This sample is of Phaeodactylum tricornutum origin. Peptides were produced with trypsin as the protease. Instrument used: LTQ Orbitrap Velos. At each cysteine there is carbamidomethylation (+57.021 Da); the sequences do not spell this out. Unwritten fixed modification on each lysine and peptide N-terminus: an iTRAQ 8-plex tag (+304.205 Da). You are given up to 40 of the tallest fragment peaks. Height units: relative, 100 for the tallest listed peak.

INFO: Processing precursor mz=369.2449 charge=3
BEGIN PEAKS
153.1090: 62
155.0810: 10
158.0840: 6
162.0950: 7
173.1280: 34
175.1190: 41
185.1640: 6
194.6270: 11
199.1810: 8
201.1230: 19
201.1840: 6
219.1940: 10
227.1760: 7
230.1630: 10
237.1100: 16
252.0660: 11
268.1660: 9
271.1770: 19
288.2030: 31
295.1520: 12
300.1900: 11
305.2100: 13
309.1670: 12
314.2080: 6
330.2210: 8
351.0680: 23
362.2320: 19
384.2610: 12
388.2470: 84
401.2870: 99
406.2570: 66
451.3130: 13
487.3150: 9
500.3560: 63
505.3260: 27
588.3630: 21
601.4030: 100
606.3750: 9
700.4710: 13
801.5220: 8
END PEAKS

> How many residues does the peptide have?
Residues: 7.

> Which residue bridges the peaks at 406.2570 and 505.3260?
The gap amounts to 99.0690; the matching residue is valine (V) at residue mass 99.0684.

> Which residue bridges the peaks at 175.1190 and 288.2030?
That is a gap of 113.0840, so it matches leucine or isoleucine (L/I) (residue mass 113.0841).

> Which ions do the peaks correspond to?
173.1280,internal-VT-CO
175.1190,y1
199.1810,internal-LL-CO
201.1230,internal-VT
227.1760,internal-LL
271.1770,y2-NH3
288.2030,y2
300.1900,internal-VTV
305.2100,tag ion
314.2080,internal-TVL
384.2610,y3-NH3
401.2870,y3
406.2570,b1
487.3150,b2-H2O
500.3560,y4
505.3260,b2
588.3630,b3-H2O
601.4030,y5
606.3750,b3
700.4710,y6

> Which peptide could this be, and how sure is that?
1. TVTVLLR	confident

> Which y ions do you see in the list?
y1, y2, y3, y4, y5 and y6.